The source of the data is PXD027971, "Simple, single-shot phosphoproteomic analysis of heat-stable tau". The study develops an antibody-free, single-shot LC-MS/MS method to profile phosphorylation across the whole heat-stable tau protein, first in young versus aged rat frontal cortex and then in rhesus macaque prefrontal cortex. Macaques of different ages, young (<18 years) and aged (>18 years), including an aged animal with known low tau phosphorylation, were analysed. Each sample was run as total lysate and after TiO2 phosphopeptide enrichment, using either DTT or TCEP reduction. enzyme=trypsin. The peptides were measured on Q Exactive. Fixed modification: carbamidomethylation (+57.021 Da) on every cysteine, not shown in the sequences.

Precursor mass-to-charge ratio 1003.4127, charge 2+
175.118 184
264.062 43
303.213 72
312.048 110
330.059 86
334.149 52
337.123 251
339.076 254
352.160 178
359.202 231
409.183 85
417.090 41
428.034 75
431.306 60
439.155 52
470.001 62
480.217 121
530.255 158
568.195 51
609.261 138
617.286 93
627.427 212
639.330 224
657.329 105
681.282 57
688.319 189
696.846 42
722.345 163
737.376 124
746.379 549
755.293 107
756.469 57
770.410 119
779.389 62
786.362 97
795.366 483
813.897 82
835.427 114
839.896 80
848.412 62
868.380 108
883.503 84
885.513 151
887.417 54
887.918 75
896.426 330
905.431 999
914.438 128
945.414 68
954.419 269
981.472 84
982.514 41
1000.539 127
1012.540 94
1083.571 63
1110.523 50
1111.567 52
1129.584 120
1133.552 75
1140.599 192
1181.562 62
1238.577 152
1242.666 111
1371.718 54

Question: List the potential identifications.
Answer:
1. GGS(ph)S(ph)GEELEDEEPVKKR, probability 99%

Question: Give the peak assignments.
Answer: y1 = 175.12, y2 = 303.21, y3 = 431.31, y5 = 627.43, y6 = 756.47, y13^2 = 779.39, y14-H3PO4^2 = 813.90, y7 = 885.51, parent-H3PO4^2 = 954.42, y8 = 1000.54, y9-H2O = 1111.57, y9 = 1129.58, y10 = 1242.67, y11 = 1371.72

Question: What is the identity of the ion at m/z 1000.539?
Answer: m/z 1000.539, ion y8, the last 8 residues (DEEPVKKR), charge 1+.

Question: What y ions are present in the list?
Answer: y1, y2, y3, y5, y6, y7, y8, y9, y10, y11 and y13.